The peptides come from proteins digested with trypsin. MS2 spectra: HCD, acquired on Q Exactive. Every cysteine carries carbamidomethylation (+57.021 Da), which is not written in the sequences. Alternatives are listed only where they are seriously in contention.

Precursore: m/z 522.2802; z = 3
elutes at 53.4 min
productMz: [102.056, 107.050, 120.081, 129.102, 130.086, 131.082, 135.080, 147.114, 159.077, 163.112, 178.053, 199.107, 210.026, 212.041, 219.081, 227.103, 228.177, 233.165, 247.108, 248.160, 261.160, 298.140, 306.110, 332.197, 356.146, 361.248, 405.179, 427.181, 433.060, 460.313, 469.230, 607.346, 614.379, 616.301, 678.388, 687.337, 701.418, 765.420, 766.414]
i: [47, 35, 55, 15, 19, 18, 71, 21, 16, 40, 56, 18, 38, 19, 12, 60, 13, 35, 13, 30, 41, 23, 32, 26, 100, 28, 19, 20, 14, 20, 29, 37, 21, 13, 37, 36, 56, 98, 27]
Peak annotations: y1+ +K at 147.11 | y2+ +T at 248.16 | y3+ +L at 361.25 | y4+ +V at 460.31 | y5+ +M(ox) at 607.35 | y6+ +A at 678.39 | y7+ +S at 765.42 | b2+ +IF at 261.16 | b3+ +A at 332.20 | b6+ +PEE at 687.34 | y1-H2O+ at 129.10 | y1-NH3+ at 130.09 | y7-CH4SO+ at 701.42 | a2+ at 233.17 | APE internal at 298.14 | SAM(ox) internal at 306.11 | PEE internal at 356.15 | SAM(ox)V internal at 405.18 | APEE internal at 427.18 | PEEI internal at 469.23 | imm(E) at 102.06 | imm(F) at 120.08
Matches:
1. IFAPEEISAM(ox)VLTK (almost certain)
Mass error: -2.0 ppm
Cleavages seen: 10 of 13
Precursor neutral mass: 1563.819 Da